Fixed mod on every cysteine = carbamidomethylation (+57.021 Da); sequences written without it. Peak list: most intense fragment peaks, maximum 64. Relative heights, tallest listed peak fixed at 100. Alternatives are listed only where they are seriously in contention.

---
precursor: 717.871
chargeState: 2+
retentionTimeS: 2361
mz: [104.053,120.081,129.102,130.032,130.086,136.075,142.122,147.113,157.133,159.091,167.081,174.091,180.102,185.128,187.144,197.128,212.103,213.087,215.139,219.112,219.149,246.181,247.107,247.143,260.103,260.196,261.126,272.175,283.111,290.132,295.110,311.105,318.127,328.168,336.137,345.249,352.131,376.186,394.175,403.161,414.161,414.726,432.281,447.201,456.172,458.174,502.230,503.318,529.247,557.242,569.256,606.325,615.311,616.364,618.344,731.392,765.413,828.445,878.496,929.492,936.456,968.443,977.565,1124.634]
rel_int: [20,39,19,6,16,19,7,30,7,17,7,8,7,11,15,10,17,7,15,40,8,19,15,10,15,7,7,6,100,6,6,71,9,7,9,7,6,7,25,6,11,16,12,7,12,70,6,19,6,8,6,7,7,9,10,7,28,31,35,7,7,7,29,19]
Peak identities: y1 = 147.113, y2 = 246.181, y3 = 345.249, y4 = 432.281, y5 = 503.318, y6 = 618.344, y7 = 765.413, y8 = 878.496, y9 = 977.565, y10 = 1124.634, b2 = 311.105, b3 = 458.174, b4 = 557.242, y1-H2O = 129.102, y1-NH3 = 130.086, b2-CH4SO = 247.107, b3-CH4SO = 394.175, b5-CH4SO = 606.325, a2 = 283.111, a4 = 529.247, int(FV-CO) = 219.149, int(FV) = 247.143, int(IFD) = 376.186, imm. M = 104.053, imm. F = 120.081, imm. Y = 136.075
Putative peptide: M(ox)YFVIFDASVVK
Assignment confidence: 99%
Alternatives: none close
PTMs: oxidation on M1
Chemical formula: C69H103N13O18S
Theoretical neutral mass: 1433.7265 Da
Matched intensity: 62%
Source protein: Lipoprotein (Cthe_1098, A3DEF1)
Protein positions: 354-365
Species: Acetivibrio thermocellus
Neutral mass: 1433.727 Da

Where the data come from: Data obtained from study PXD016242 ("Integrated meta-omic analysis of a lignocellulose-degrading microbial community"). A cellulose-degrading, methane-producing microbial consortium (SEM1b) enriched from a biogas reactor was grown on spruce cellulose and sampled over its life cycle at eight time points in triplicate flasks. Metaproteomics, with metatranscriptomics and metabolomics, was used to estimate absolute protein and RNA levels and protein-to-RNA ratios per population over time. The sample: organism: SEM1b microbial consortium (Ruminiclostridium thermocellum, Coprothermobacter proteolyticus, Methanothermobacter thermautotrophicus and others); material: cells from culture; medium: spruce cellulose medium; time: 18 h. Enzyme: trypsin. Spectra were acquired by HCD fragmentation; the instrument was Q Exactive.